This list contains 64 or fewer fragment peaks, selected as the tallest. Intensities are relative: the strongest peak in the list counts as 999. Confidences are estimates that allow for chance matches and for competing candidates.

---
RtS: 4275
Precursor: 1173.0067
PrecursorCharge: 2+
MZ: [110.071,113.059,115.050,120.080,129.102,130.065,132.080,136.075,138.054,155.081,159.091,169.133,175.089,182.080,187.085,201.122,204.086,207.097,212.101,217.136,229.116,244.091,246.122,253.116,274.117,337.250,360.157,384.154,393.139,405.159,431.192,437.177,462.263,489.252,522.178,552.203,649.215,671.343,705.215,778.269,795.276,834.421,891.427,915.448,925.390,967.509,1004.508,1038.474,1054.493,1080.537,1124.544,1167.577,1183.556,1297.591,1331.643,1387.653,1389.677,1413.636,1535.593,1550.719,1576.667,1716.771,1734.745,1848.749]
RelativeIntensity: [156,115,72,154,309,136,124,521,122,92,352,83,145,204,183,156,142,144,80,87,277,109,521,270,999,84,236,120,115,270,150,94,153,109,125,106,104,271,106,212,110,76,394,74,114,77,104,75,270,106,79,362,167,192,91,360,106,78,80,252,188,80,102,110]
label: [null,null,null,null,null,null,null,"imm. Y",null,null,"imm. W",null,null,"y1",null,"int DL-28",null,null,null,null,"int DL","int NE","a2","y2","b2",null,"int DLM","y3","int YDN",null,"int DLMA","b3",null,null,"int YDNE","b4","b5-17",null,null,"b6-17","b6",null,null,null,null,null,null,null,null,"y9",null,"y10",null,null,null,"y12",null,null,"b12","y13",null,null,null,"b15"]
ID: SWYDNEYGYSNRVVDLMAY
ID confidence: fairly confident, 90%
Chemical formula: C106H145N25O34S; Error: -5.0 ppm; Intensity explained: 53%; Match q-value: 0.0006; Precursor neutral mass: 2343.999 Da

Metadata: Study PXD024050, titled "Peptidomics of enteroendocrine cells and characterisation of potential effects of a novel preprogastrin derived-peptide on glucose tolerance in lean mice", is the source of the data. The sample under study is from Mus musculus. Protease treatment was omitted before the peptides were measured. Measured on Q Exactive.